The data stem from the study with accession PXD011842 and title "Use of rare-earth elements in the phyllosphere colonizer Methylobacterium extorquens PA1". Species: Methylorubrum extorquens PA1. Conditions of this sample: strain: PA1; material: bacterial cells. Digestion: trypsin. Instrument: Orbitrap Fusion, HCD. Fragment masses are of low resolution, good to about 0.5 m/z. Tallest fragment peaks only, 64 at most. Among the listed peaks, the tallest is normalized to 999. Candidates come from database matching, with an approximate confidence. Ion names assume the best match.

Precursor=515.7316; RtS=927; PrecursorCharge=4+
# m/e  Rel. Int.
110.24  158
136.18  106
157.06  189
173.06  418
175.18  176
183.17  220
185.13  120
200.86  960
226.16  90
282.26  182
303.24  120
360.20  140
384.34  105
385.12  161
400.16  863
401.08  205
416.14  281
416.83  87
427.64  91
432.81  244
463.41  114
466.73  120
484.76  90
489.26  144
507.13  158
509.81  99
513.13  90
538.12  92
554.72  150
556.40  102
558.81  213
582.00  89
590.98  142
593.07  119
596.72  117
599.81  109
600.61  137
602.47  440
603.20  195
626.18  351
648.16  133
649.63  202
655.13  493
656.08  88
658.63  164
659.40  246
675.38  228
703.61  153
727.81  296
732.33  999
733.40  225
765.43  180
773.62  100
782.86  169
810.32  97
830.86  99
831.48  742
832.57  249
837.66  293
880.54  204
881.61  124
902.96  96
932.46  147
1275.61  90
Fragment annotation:
- y1 +R, 175.18
- y2 +K, 303.24
- y3 +P, 400.16
- y3^2+, 200.86
- y6 +SYD, 765.43
- y7 +D, 880.54
- y9^2+ +GH, 538.12
- y12^2+ +HNQ, 727.81
- y14^2+ +GY, 837.66
- y14^3+, 558.81
- y15^2+ +M, 902.96
- y16^3+ +A, 626.18
- y17^3+ +S, 655.13
- b2 +PS, 185.13
- b11^2+, 590.98
- b12^2+ +D, 648.16
- b12^3+, 432.81
- b14^2+ +SY, 773.62
- b15^2+ +D, 830.86
- b9-H2O^2+, 484.76
- b11-H2O^2+, 582.00
- a2 or y1-H2O, 157.06
- Imm-H, 110.24
- Imm-Y, 136.18
- y3 iso1, 401.08
- y7 iso1, 881.61
First choice: PSAMGYHNQGHDSYDPKR (99%)
Modified residues: none
Elemental formula: C87H126N28O29S
Cleavages seen: 12 of 17